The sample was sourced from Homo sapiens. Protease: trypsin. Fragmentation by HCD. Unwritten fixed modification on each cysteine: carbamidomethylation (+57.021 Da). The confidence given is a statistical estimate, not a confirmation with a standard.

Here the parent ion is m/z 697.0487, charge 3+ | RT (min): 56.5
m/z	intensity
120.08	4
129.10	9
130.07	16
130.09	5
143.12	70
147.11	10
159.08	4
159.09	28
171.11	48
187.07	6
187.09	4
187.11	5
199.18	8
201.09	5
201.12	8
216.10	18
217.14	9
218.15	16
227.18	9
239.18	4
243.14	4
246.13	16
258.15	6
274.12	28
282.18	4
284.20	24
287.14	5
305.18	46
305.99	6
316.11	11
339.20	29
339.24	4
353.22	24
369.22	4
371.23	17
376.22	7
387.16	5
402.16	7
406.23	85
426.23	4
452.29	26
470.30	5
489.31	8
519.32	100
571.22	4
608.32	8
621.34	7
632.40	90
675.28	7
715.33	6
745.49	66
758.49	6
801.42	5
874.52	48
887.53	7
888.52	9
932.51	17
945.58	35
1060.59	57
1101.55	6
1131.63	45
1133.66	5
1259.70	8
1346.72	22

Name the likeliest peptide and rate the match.
1. GILSVSWSQADAELLLTSAK: 0.99

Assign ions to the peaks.
147.11: y1 | 218.15: y2 | 305.18: y3 | 406.23: y4 | 519.32: y5 | 632.40: y6 | 745.49: y7 | 874.52: y8 | 1060.59: y10 | 1131.63: y11 | 1259.70: y12 | 1346.72: y13 | 171.11: b2 | 284.20: b3 | 371.23: b4 | 470.30: b5 | 129.10: y1-H2O | 130.09: y1-NH3 | 201.12: y2-NH3 | 621.34: y12-H2O(2+) | 353.22: b4-H2O | 452.29: b5-H2O | 143.12: a2 | 187.07: int(AD) | 187.11: int(SV) | 199.18: int(IL-CO) | 201.09: int(AE) | 216.10: int(SQ) | 227.18: int(IL) | 246.13: int(SW-CO) | 274.12: int(SW) | 287.14: int(SQA) | 402.16: int(SQAD) | 159.09: immonium W

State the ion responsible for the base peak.
That's y5 at m/z 519.32, in other words the last 5 residues (LTSAK), charge 1+.

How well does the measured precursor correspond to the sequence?
The m/z should be 697.0440 in theory, so the error is +6.7 ppm.